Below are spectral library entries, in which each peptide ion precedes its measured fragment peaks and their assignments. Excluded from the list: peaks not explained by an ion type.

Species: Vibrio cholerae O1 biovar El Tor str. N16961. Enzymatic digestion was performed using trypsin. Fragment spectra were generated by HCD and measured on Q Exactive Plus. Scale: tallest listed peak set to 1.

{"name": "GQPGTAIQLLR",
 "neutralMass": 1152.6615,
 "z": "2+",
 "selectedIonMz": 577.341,
 "peaks": [[101.071, 0.14, "imm(Q)"], [169.061, 0.24, "b2-NH3"], [175.119, 0.29, "y1"], [186.087, 0.30, "b2"], [256.129, 0.09, "internal PGT"], [327.164, 0.11, "internal PGTA"], [475.792, 0.17, "y9-H2O^2"], [484.798, 0.25, "y9^2"], [529.344, 0.20, "y4"], [713.467, 0.22, "y6"], [814.512, 0.21, "y7"], [871.536, 0.40, "y8"], [968.587, 1.00, "y9"]]}
Conf.: confident

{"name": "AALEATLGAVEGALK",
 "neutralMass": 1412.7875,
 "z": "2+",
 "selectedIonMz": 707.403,
 "peaks": [[115.087, 0.06, "a2"], [129.102, 0.12, "y1-H2O"], [130.086, 0.04, "y1-NH3"], [143.081, 0.14, "b2"], [147.113, 0.10, "y1"], [157.133, 0.05, "internal AL-CO"], [173.092, 0.03, "internal AT"], [185.128, 0.07, "internal AL"], [201.086, 0.03, "internal EA"], [215.139, 0.11, "internal TL"], [243.133, 0.23, "internal LE"], [256.165, 0.27, "b3"], [258.107, 0.03, "internal EGA"], [260.196, 0.09, "y2"], [314.170, 0.18, "internal ALE"], [331.233, 0.04, "y3"], [357.214, 0.07, "a4"], [385.207, 0.18, "b4"], [388.255, 0.25, "y4"], [456.246, 0.04, "b5"], [517.297, 0.20, "y5"], [539.282, 0.15, "b6-H2O"], [557.294, 0.05, "b6"], [616.366, 0.17, "y6"], [652.365, 0.05, "b7-H2O"], [687.403, 0.16, "y7"], [744.424, 1.00, "y8"], [857.508, 0.42, "y9"], [958.556, 0.53, "y10"], [1011.584, 0.07, "y11-H2O"], [1029.593, 0.52, "y11"], [1140.626, 0.08, "y12-H2O"], [1158.635, 0.25, "y12"], [1271.724, 0.03, "y13"]]}
Conf.: confident

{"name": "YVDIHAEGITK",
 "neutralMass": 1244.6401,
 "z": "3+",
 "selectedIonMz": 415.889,
 "peaks": [[102.055, 0.04, "imm(E)"], [110.071, 0.25, "imm(H)"], [129.102, 0.36, "y1-H2O"], [130.086, 0.20, "y1-NH3"], [136.076, 1.00, "imm(Y)"], [143.118, 0.23, "internal GI-CO"], [147.113, 0.22, "y1"], [171.113, 0.03, "internal GI"], [187.144, 0.03, "internal IT-CO"], [201.123, 0.18, "y4-NH3^2"], [209.103, 0.04, "internal HA"], [215.139, 0.03, "internal IT"], [230.149, 0.03, "y2-H2O"], [235.144, 0.26, "a2"], [248.160, 0.13, "y2"], [251.150, 0.05, "internal IH"], [366.177, 0.09, "internal DIH"], [378.205, 0.21, "y7^2"], [418.265, 0.10, "y4"], [434.749, 0.05, "y8^2"], [492.263, 0.04, "y9^2"], [541.795, 0.03, "y10^2"], [547.313, 0.06, "y5"], [618.344, 0.23, "y6"], [755.401, 0.12, "y7"]]}
Conf.: confident